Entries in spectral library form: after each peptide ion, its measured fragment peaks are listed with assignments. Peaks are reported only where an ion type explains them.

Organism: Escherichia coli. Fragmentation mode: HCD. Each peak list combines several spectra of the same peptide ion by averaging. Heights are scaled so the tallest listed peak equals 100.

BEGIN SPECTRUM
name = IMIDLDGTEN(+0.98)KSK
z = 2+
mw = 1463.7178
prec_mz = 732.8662
#m/z (Th)	Int.	Ion
104.053	5.9	imm. M
129.102	16.7	y1-H2O+
130.086	4.8	y1-NH3+
147.113	8.8	y1+
217.137	100.0	a2+
231.097	8.2	TE internal
234.145	13.0	y2+
244.129	6.2	N(+0.98)K internal
245.132	71.0	b2+
342.202	7.6	IDL internal
344.145	3.8	DLD internal
358.216	3.5	b3+
360.158	13.1	MID internal
362.240	20.6	y3+
457.230	5.0	IDLD internal
473.243	13.6	b4+
477.267	19.2	y4+
496.748	4.4	y9++
554.261	5.5	y10++
606.309	6.0	y5+
610.804	12.6	y11++
676.322	8.8	y12++
707.356	4.1	y6+
746.370	4.5	y7-H2O+
764.378	29.2	y7+
861.400	6.6	y8-H2O+
879.403	29.4	y8+
974.477	3.5	y9-H2O+
992.489	21.3	y9+
1089.506	7.2	y10-H2O+
1107.516	41.0	y10+
1202.589	6.1	y11-H2O+
1220.601	37.1	y11+
1351.641	6.1	y12+
END SPECTRUM
Match confidence: 99%

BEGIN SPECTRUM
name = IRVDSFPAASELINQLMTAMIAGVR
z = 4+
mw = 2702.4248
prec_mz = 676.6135
#m/z (Th)	Int.	Ion
217.083	9.7	SE internal
243.110	20.0	NQ internal
330.168	9.3	SEL internal
331.211	27.3	y3+
402.248	40.0	y4+
408.228	15.5	b7++
443.745	10.9	b8++
479.265	13.5	b9++
484.288	9.3	b4+
515.334	35.2	y5+
571.325	14.7	b5+
578.297	15.6	b11-H2O++
587.308	12.4	b11++
643.844	9.8	b12++
646.375	46.1	y6+
700.388	12.5	b13++
717.411	38.0	y7+
718.394	100.0	b6+
818.460	71.3	y8+
821.441	13.4	b15++
886.483	31.9	b8+
931.492	10.5	y9-H2O+
949.500	68.2	y9+
957.520	22.4	b9+
1026.544	8.8	b10-H2O+
1044.563	10.5	b10+
1062.586	22.6	y10+
1173.597	29.7	b11+
1286.681	15.3	b12+
1304.690	11.5	y12+
END SPECTRUM
Match confidence: 99%

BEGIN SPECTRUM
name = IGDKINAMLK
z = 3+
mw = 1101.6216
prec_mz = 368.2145
#m/z (Th)	Int.	Ion
84.082	16.3	imm. K-NH3
86.098	100.0	imm. L/I
104.054	9.2	imm. M
129.104	31.3	y1-H2O+
130.088	6.8	y1-NH3+
143.120	3.1	a2+
147.114	12.4	y1+
153.104	9.7	b2-H2O+
260.199	4.6	y2+
299.174	1.8	INA internal
317.131	2.0	NAM internal
400.744	2.2	y7-NH3++
409.255	5.4	y7++
414.237	3.0	b4+
427.274	4.8	KINA internal
462.282	1.8	y4+
495.282	7.4	y9++
576.323	6.3	y5+
689.406	8.3	y6+
END SPECTRUM
Match confidence: 99%

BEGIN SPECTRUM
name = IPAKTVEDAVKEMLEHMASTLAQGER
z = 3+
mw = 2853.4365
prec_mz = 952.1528
#m/z (Th)	Int.	Ion
330.165	9.6	TVE internal
361.184	10.4	y3+
445.192	9.3	TVED internal
489.242	12.9	y4+
560.277	23.6	y5+
600.791	27.0	y11++
673.362	18.6	y6+
774.407	22.7	y7+
787.383	11.5	y14++
851.894	14.7	y15++
861.440	59.0	y8+
915.945	34.0	y16++
932.476	100.0	y9+
965.475	22.4	y17++
1001.004	15.3	y18++
1001.492	19.1	y18++ M+1
1032.504	22.7	b19-NH3++
1058.509	23.2	y19++
1063.518	45.4	y10+
1114.032	9.2	y20-H2O++
1114.526	13.7	y20-NH3++
1123.030	72.0	y20++
1200.577	12.5	y11+
1223.089	8.3	y22++
1223.595	13.8	y22++ M+1
END SPECTRUM
Match confidence: 99%